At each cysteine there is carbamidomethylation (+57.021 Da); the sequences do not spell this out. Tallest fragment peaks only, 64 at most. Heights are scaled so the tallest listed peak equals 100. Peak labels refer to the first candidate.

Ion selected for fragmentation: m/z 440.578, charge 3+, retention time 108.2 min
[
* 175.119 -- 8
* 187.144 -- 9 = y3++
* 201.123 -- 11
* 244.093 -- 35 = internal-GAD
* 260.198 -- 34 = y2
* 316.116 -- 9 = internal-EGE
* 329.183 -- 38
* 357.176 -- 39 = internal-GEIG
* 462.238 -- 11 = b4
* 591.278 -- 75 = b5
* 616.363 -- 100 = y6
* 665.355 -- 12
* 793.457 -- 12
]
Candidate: KFEGEIGADLIK (high)
Mods: none
Chemical formula: C60H98N14O19
Calculated mass: 1318.7133 Da
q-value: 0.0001
Organism: Pseudomonas aeruginosa
Observed mass: 1318.712 Da
Order taken from the database: K1-G4, G7-D9, I11-K12

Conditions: The specimen is from Pseudomonas aeruginosa PAO1. Recorded for this sample: material: cells; medium: M9 minimal medium; time: 16 h (mid-log phase). The digesting enzyme was trypsin. MS used: Q Exactive.